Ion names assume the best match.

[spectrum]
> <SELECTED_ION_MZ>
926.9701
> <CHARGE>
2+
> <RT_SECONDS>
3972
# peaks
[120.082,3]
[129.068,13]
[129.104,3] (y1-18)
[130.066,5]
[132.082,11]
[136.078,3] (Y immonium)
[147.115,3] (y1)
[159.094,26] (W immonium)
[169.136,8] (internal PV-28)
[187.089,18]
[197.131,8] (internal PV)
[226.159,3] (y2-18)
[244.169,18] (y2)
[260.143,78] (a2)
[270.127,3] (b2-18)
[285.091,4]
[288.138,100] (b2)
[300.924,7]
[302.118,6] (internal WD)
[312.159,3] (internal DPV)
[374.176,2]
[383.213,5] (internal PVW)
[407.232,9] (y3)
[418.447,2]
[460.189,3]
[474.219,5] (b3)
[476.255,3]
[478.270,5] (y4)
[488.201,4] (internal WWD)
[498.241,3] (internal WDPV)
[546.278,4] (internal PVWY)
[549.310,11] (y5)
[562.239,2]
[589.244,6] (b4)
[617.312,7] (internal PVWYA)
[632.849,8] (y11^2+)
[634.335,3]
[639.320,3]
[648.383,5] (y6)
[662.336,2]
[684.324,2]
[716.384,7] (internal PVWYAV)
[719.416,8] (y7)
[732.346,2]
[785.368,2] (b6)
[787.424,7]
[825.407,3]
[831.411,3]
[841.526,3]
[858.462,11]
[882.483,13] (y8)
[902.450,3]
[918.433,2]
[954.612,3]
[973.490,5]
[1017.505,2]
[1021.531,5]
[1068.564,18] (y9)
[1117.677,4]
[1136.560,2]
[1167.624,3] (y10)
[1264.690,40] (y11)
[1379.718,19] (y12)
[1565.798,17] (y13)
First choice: TWWDPVWYAVAAYPK [99%]
Formula: C94H121N19O21
Calculated mass: 1851.8984 Da
Cleavages seen: 13 of 14
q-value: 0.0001
Protein: 1-acyl-sn-glycerol-3-phosphate acyltransferase (C122C_1238, A0A9Q3SZD6)
Protein positions: 44-58
Taxon: Leuconostoc gasicomitatum

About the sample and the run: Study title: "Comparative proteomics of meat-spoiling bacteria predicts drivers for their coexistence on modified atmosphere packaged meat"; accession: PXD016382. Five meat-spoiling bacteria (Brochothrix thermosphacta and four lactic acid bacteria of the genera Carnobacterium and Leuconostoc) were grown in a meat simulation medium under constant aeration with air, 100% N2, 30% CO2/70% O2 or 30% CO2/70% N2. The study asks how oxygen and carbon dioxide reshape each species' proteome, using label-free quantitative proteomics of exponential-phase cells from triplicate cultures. Experimental condition: material: bacterial cells; medium: meat simulation medium; time: exponential growth phase. For digestion, trypsin was used. The mass spectrometer used was Q Exactive HF-X, with HCD as the fragmentation method.